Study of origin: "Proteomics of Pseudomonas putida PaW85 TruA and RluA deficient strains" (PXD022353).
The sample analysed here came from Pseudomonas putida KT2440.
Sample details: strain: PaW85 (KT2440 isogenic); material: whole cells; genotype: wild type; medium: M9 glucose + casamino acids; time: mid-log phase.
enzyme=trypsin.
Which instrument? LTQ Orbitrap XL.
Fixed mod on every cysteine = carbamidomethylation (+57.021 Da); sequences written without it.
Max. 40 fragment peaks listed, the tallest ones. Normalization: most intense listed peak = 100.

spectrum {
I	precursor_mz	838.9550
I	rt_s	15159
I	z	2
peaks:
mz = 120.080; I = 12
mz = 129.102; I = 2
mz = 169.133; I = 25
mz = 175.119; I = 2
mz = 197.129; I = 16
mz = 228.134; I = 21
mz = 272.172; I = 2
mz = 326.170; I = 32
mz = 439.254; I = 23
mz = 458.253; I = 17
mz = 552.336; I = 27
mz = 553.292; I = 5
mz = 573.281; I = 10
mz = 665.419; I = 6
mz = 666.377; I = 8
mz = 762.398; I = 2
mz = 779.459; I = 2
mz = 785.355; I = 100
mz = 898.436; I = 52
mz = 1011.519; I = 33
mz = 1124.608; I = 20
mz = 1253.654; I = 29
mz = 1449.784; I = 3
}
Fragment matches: y6 = 785.355, y7 = 898.436, y8 = 1011.519, int(PVE) = 326.170, y10 = 1253.654, int(PVELL) = 552.336, int(PV-CO) = 169.133, int(PVEL) = 439.254, b2 = 228.134, y9 = 1124.608, y3 = 458.253, int(PV) = 197.129, y4 = 573.281, b6 = 666.377, int(PVELLI) = 665.419, b5 = 553.292, y12 = 1449.784, b7 = 779.459, y1 = 175.119, y2 = 272.172
Sequence: LNPVELLIPDDWPR
P(correct): 50%
Also possible: INPVELLIPDDWPR - 50%
Leucine and isoleucine cannot be told apart here.
Observed mass: 1675.895 Da